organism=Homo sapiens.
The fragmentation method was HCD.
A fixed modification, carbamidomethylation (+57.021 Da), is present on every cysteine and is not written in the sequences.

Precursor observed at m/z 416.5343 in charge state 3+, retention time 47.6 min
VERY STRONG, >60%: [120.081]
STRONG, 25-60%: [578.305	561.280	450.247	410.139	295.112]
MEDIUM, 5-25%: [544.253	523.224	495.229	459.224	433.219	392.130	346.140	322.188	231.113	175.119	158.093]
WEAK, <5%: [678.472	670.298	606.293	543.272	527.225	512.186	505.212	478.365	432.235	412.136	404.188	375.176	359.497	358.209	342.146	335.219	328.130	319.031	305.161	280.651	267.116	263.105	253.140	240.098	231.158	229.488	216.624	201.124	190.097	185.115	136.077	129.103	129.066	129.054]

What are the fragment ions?
175.119 is y1 | 322.188 is y2 | 450.247 is y3 | 578.305 is y4 | 295.112 is b2 | 410.139 is b3 | 523.224 is b4 | 670.298 is b5 | 158.093 is y1-NH3 | 305.161 is y2-NH3 | 432.235 is y3-H2O | 433.219 is y3-NH3 | 561.280 is y4-NH3 | 231.113 is b2-CH4SO | 346.140 is b3-CH4SO | 392.130 is b3-H2O | 459.224 is b4-CH4SO | 505.212 is b4-H2O | 606.293 is b5-CH4SO | 267.116 is a2 | 495.229 is a4 | 263.105 is int. FD | 120.081 is immonium F

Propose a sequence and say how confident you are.
M[Oxidation]FDLFQQFR, 0.99

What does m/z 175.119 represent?
m/z 175.119 is due to y1, that is, the last residue (R), charge 1+.